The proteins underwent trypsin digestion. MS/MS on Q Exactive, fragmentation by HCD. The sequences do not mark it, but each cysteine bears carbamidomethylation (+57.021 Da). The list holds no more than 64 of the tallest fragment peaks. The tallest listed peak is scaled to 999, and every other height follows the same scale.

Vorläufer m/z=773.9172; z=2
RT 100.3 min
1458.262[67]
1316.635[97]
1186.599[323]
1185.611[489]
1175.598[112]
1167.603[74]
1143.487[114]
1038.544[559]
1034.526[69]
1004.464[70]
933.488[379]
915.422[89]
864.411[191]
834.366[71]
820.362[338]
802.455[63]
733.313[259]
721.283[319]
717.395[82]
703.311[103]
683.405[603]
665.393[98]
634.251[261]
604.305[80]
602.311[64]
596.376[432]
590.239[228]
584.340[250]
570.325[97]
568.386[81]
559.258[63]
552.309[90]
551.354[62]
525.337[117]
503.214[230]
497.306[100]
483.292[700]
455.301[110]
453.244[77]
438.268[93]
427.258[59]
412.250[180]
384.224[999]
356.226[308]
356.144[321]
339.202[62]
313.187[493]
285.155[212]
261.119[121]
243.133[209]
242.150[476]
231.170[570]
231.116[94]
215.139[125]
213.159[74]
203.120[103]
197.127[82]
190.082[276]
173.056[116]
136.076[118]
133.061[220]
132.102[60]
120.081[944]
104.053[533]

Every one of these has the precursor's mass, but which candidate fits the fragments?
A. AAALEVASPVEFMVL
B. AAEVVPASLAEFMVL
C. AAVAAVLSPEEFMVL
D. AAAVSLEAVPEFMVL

C; AAVAAVLSPEEFMVL. The matched b and y ions number 5 for A, 5 for B, 11 for C and 7 for D.

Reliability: 99%
Peaks accounted for: 132.10 is y1, 231.17 is y2, 864.41 is y7, 242.15 is b3, 313.19 is b4, 384.22 is b5, 483.29 is b6, 596.38 is b7, 683.41 is b8, 1038.54 is b11, 1185.61 is b12, 213.16 is y2-18, 665.39 is b8-18, 1167.60 is b12-18, 356.23 is a5, 455.30 is a6, 203.12 is internal MV-28, 231.12 is internal MV, 356.14 is internal PEE, 503.21 is internal PEEF, 634.25 is internal PEEFM, 104.05 is immonium M, 120.08 is immonium F